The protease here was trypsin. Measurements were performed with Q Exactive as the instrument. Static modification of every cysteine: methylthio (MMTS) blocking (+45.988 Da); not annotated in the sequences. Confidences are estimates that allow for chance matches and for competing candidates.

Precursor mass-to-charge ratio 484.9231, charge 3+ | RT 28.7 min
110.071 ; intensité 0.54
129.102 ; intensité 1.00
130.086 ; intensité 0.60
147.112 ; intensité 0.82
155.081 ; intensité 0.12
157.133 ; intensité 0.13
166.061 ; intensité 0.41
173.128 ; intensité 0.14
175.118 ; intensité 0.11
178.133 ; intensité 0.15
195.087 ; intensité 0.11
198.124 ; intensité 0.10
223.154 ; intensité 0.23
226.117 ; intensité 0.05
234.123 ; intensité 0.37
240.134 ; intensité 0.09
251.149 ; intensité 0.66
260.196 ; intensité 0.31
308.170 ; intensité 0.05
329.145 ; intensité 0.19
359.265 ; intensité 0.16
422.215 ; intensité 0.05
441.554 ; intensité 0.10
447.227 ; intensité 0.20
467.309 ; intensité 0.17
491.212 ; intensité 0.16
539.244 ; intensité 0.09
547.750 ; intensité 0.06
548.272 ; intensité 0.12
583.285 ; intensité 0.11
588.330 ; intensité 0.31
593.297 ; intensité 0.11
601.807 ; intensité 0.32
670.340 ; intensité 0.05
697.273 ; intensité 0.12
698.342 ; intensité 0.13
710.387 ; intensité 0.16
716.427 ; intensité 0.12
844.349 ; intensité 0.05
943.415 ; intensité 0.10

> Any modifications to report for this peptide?
None to report.

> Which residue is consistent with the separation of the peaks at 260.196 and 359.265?
A gap of 99.069 fits valine (V), residue mass 99.068.

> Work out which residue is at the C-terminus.
K, that is, lysine.

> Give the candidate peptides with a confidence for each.
LHGNSNNKNDVLK (99%)

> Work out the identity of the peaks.
Imm-H 110.071 | y1-H2O 129.102 | y1-NH3 130.086 | y1 147.112 | internal-HG 195.087 | a2 223.154 | b2 251.149 | y2 260.196 | b3 308.170 | internal-NDV 329.145 | y3 359.265 | b4 422.215 | y12(3+) 447.227 | b10(2+) 547.750 | y5 588.330 | y11-NH3(2+) 593.297 | y11(2+) 601.807 | y12(2+) 670.340 | y6 716.427